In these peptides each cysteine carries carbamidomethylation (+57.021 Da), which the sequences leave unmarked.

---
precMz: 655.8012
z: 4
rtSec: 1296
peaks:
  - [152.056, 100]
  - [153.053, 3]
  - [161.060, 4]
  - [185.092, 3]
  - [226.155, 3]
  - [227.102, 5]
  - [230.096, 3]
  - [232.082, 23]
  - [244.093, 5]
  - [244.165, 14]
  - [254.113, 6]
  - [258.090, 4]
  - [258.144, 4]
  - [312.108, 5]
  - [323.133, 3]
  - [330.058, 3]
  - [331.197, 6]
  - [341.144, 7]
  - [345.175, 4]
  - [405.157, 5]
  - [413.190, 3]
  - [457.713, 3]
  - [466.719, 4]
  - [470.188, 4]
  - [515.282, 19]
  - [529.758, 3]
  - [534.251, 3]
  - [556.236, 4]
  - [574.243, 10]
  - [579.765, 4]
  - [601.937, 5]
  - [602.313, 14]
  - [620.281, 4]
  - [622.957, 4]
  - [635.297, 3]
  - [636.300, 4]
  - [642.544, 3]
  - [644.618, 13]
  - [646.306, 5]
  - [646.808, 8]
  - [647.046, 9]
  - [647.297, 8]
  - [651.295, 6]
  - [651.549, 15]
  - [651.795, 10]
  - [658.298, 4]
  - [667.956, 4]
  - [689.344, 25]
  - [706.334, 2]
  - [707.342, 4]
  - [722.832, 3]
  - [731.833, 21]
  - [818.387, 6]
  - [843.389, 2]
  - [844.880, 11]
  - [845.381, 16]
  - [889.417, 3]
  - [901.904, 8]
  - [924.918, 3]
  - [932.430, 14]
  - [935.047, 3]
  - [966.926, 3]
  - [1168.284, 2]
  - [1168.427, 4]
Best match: NDKESPTASKPCFPENESSPSSPK [firm]
Chemical formula: C109H170N30O43S | Monoisotopic mass: 2619.1759 Da | Error: -0.1 ppm | Matched intensity: 57% | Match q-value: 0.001
Interpreted peaks: 244.165 [y2], 331.197 [y3], 515.282 [y5], 258.144 [y5^2], 602.313 [y6], 689.344 [y7], 345.175 [y7^2], 818.387 [y8], 932.430 [y9], 466.719 [y9^2], 579.765 [y11^2], 924.918 [y17^2], 574.243 [b5], 843.389 [b8], 529.758 [b10^2], 658.298 [b12^2], 731.833 [b13^2], 844.880 [b15^2], 901.904 [b16^2], 644.618 [b17^3], 226.155 [y2-H2O], 457.713 [y9-H2O^2], 966.926 [y18-NH3^2], 341.144 [b3-NH3], 470.188 [b4-NH3], 556.236 [b5-H2O], 413.190 [b8-H2O^2], 722.832 [b13-H2O^2], 651.295 [precursor-H2O^4], 651.549 [precursor-NH3^4], 185.092 [internal-SP], 227.102 [internal-PE], 230.096 [internal-PC-CO], 244.093 [internal-EN], 258.090 [internal-PC], 405.157 [internal-PCF], 651.795 [precursor-NH3^4 isotope], 845.381 [b15^2 isotope]

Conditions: Proteolytic enzyme: trypsin. Ions fragmented via HCD.